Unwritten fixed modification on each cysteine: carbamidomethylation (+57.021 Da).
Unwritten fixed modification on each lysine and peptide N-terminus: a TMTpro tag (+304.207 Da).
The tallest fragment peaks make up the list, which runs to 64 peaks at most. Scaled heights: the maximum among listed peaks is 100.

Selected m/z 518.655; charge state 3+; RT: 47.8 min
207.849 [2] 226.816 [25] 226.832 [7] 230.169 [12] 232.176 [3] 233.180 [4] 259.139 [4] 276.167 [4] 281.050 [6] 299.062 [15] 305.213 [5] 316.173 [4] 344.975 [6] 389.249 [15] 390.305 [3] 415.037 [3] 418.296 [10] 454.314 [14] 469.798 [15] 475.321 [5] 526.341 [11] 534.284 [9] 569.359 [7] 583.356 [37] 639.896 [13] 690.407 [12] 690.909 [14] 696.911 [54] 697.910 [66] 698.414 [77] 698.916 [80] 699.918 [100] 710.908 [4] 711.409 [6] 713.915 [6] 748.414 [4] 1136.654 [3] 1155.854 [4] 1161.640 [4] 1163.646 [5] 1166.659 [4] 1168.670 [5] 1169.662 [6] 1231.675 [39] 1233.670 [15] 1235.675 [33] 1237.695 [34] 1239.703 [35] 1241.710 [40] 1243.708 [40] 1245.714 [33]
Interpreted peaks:
y(2) 276.167
y(3) 389.249
y(7) 1136.654
b(1) 418.296
b(2) 475.321
b(3)(2+) 454.314
b(5)(2+) 583.356
b(6)(2+) 639.896
y(2)-NH3 259.139
a(1) 390.305
whole tag 305.213
Suggested sequence: LGKEEITR
How sure: 0.90
Could also be: n/a
Modified residues: only the fixed ones | Calculated mass: 1552.9434 Da | Intensity explained: 12% | Source protein: DNA-directed RNA polymerase subunit beta (rpoB, Q6MJ09) | Protein positions: 867-874 | Organism: Bdellovibrio bacteriovorus | Measured neutral mass: 1552.943 Da | Order not shown by the fragments: T7-R8

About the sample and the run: The sample analysed here came from Bdellovibrio bacteriovorus HD100. Recorded for this sample: strain: HD100 and K-12 MG1655; material: cell pellet; genotype: wild type; medium: Ca/HEPES buffer. Peptides were produced with trypsin as the protease. Spectra were acquired on Orbitrap Fusion Lumos.